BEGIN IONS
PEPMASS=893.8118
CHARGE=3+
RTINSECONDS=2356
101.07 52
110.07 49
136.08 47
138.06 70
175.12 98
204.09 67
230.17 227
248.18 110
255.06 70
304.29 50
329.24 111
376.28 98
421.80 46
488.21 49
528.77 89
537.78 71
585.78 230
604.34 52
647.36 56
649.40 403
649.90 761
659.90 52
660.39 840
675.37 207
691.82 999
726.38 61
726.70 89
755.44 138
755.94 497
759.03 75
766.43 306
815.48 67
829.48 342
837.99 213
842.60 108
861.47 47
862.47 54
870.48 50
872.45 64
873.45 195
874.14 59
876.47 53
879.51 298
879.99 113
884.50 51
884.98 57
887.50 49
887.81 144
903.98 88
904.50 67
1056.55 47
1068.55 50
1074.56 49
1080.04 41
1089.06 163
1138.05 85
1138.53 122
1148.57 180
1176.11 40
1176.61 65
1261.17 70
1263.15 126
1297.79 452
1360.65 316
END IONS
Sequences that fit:
  (tmt)-VGVK(tmt)PVGSDPDFQPELSGAGSR, carrying a sodium ion in place of a proton (+21.982 Da) at an undetermined site | 40%
Assignments: 101.07 is immonium Q | 175.12 is y1+ | 230.17 is intact tag | 329.24 is b1+ | 421.80 is b4++ | 647.36 is y7+ | 649.40 is b9++ | 691.82 is y13++ | 766.43 is b11++ | 842.60 is b4+ | 873.45 is y9+ | 887.81 is p-H2O+++ | 1089.06 is y19-H2O++ | 1148.57 is y11+ | 1176.11 is y21++ | 1176.61 is y21++ 13C | 1297.79 is b9+

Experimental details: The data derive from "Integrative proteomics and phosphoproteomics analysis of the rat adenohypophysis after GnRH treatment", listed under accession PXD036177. Sample: Rattus norvegicus. Conditions of this sample: material: adenohypophysis; multiplexed conditions: negative control and GnRH (gonadorelin) treated. Digestion protease: trypsin. Data were collected with HCD fragmentation on Q Exactive HF.